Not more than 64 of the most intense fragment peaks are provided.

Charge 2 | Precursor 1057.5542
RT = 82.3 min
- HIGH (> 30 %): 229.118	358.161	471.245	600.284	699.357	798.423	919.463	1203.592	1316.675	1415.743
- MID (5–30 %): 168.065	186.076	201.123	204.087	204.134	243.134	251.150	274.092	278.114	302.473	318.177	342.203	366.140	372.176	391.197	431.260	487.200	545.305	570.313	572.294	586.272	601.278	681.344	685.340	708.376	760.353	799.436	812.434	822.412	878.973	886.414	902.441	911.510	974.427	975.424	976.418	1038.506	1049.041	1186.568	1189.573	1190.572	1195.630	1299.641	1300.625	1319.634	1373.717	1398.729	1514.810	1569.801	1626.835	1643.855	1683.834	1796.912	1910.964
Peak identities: 919.46 [y8], 358.16 [b3], 1316.68 [y11], 1203.59 [y10], 699.36 [b6], 1415.74 [y12], 600.28 [b5], 798.42 [b7], 229.12 [b2], 471.25 [b4], 1643.86 [y14], 201.12 [a2], 318.18 [y3], 1514.81 [y13], 902.44 [y8-NH3], 911.51 [b8], 1195.63 [b10], 822.41 [y7], 243.13 [LE internal], 204.13 [y2], 1683.83 [b14], 878.97 [y15 2+], 1626.84 [y14-NH3], 1299.64 [y11-NH3], 545.31 [y5], 431.26 [y4], 1796.91 [b15], 1049.04 [prec-NH3 2+], 278.11 [NY internal], 342.20 [IEV internal], 391.20 [YNI internal], 1186.57 [y10-NH3], 681.34 [b6-H2O], 1569.80 [b13], 372.18 [EIE internal], 1910.96 [b16], 572.29 [a5]
Best candidate: DLEIEVVLFHPNYNINGK - 99%
Elemental formula: C97H148N24O29
Error: +4.5 ppm
Precursor neutral mass: 2113.094 Da

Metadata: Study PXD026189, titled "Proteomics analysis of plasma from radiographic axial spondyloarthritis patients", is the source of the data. The biological material was derived from Homo sapiens. Plasma proteomics of biologic-naive axial spondyloarthritis patients before and during treatment with the TNF inhibitor adalimumab, sampled at baseline, day 3-5, week 2 and week 14. Patients were classified as responders or non-responders by ASAS20 at week 14 to find markers of treatment effect and response. Sample details: material: depleted plasma; treatment: adalimumab; clinical group: axial spondyloarthritis, responder. The digestion used trypsin. Recorded on Q Exactive HF.